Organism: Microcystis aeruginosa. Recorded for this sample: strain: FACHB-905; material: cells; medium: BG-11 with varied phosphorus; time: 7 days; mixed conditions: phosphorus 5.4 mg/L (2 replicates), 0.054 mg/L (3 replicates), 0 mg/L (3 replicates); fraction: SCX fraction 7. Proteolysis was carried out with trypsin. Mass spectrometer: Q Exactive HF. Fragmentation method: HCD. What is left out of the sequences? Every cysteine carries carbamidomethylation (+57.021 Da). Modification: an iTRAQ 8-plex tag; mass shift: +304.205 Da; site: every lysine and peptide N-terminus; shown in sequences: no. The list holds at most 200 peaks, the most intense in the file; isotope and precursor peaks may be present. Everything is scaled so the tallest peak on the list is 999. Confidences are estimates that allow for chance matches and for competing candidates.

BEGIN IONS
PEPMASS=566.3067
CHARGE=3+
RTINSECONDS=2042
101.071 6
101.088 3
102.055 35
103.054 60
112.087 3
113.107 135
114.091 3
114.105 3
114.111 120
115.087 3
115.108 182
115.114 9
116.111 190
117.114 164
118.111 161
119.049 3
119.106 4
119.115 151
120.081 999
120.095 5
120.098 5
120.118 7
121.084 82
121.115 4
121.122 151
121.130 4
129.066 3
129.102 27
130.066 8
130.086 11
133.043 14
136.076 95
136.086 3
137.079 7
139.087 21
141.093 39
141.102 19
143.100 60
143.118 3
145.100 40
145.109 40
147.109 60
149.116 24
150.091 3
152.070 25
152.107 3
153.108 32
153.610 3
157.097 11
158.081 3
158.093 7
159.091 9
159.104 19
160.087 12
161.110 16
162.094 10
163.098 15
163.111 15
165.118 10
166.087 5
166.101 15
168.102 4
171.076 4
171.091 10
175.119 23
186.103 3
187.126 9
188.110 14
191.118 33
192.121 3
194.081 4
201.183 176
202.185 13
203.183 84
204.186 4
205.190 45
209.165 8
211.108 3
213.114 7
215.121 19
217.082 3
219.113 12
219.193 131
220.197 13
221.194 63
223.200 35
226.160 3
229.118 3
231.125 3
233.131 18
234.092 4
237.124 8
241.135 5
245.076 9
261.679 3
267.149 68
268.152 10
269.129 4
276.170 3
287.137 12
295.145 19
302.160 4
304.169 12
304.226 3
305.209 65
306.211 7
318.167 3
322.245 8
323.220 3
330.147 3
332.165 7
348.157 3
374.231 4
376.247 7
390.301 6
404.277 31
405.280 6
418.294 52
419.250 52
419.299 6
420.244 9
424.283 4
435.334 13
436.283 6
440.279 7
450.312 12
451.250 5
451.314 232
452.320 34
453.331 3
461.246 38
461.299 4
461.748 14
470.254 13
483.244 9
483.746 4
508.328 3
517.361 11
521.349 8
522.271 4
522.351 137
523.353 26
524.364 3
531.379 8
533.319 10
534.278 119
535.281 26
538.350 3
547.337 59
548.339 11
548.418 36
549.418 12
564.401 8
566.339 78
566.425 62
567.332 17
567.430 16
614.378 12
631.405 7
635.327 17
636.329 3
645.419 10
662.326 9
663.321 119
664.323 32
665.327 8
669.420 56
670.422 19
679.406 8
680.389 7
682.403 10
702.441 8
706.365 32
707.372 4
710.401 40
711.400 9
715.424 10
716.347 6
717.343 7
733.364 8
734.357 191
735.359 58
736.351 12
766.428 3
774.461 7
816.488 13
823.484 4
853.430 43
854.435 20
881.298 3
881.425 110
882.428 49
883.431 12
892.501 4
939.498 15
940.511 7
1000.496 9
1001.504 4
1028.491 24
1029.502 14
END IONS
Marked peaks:
- y1+, 451.314
- y1++, 226.160
- y2+, 522.351
- y2++, 261.679
- y3+, 669.420
- y4+, 816.488
- b1+, 419.250
- b2+, 534.278
- b3+, 663.321
- b4+, 734.357
- b5+, 881.425
- b6+, 1028.491
- b4-H2O+, 716.347
- a3+, 635.327
- a4+, 706.365
- a5+, 853.430
- a6+, 1000.496
- immonium E, 102.055
- tag ion, 305.209
- tag reporter, 113.107
- tag reporter, 114.105
- tag reporter, 114.111
- tag reporter, 115.108
- tag reporter, 115.114
- tag reporter, 116.111
- tag reporter, 117.114
- tag reporter, 118.111
- tag reporter, 119.106
- tag reporter, 119.115
- tag reporter, 120.118
- tag reporter, 121.115
- tag reporter, 121.122
- tag ion isotope, 306.211
- y1+ isotope, 452.320
- y2+ isotope, 523.353
- b2+ isotope, 535.281
- a3+ isotope, 636.329
- b3+ isotope, 664.323
- b3+ 2nd isotope, 665.327
- y3+ isotope, 670.422
- a4+ isotope, 707.372
- b4+ isotope, 735.359
- a5+ isotope, 854.435
- b5+ isotope, 882.428
- b5+ 2nd isotope, 883.431
- a6+ isotope, 1001.504
- b6+ isotope, 1029.502
Candidate sequences:
1. NDEAFFFAK, probability 99%
Modified residues: only the fixed ones
Mass error: -5.8 ppm
Intensity explained: 44%
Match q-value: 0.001
Protein match: SWIM-type domain-containing protein (MAE_40180, B0JQX1)
Residues: 369-377
Taxon: Microcystis aeruginosa